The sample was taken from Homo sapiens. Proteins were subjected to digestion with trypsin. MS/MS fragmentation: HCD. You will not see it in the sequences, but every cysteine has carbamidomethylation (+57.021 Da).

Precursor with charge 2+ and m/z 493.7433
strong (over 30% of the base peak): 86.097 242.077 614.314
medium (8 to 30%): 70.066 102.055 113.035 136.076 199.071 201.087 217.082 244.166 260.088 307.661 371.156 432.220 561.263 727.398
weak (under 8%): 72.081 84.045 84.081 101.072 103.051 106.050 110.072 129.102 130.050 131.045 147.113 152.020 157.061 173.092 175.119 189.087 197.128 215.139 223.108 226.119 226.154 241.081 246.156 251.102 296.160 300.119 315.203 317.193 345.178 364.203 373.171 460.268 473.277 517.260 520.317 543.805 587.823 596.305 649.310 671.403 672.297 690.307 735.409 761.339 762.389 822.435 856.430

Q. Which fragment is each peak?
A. {"y1": 147.113, "y2": 244.166, "y3": 315.203, "y5": 517.260, "y6": 614.314, "y6 2+": 307.661, "y7": 727.398, "y7 2+": 364.203, "b1": 131.045, "b2": 260.088, "b3": 373.171, "y1-H2O": 129.102, "y2-H2O": 226.154, "y6-H2O": 596.305, "b2-H2O": 242.077, "a1": 103.051, "a3": 345.178, "int PSD": 300.119, "int PSDA": 371.156, "immonium P": 70.066, "immonium E-H2O": 84.045, "immonium K-NH3": 84.081, "immonium L/I": 86.097, "immonium E": 102.055}

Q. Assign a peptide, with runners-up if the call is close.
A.
1. [+43.0058]-SEIPSDAPK (0.99)

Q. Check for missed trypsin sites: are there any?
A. No.

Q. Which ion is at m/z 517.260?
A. The annotation at m/z 517.260 is y5, which stands for the last 5 residues (SDAPK), charge 1+.

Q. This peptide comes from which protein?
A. E3 ubiquitin-protein ligase Arkadia (RNF111, Q6ZNA4), residues 20 to 28.